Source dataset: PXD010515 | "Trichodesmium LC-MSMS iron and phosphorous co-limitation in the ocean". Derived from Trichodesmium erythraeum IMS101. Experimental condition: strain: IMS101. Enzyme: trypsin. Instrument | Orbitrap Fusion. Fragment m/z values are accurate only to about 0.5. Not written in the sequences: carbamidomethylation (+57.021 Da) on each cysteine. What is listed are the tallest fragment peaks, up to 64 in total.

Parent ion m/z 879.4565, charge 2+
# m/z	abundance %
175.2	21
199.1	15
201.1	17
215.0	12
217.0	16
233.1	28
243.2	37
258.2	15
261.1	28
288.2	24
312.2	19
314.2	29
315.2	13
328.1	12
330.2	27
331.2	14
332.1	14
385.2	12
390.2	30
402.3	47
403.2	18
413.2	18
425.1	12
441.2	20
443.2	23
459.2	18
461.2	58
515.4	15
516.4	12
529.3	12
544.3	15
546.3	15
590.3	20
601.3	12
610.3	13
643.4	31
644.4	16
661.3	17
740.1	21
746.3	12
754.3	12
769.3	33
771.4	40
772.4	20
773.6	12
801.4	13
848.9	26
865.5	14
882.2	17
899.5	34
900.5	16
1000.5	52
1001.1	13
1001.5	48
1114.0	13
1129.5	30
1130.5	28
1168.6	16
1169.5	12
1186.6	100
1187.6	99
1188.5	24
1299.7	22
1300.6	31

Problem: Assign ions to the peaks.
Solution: y1 +R = 175.2; y2 +I = 288.2; y3 +N = 402.3; y4 +I = 515.4; y5 +Q = 643.4; y6 +Q = 771.4; y7 +Q = 899.5; y8 +T = 1000.5; y9 +E = 1129.5; y10 +G = 1186.6; y11 +L = 1299.7; b2 +LE = 243.2; b3 +S = 330.2; b4 +E = 459.2; y3-NH3 = 385.2; y10-H2O = 1168.6; b3-H2O = 312.2; b4-H2O = 441.2; a2 = 215.0; a5 = 544.3; a6 = 601.3; y3+i = 403.2; y5+i = 644.4; y6+i = 772.4; y7+i = 900.5; y10-H2O+i = 1169.5

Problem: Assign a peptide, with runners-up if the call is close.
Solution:
#1 LESELGETQQQINIR [confident]

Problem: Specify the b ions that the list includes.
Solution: b2, b3 and b4.

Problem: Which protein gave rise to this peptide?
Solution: Glycosyl transferase, group 1 (Tery_1360, Q116A2), residues 310 to 324.

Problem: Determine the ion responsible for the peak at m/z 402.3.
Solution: The peak at m/z 402.3 is the ion y3, which here means the last 3 residues (NIR), charge 1+.

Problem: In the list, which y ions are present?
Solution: y1, y2, y3, y4, y5, y6, y7, y8, y9, y10 and y11.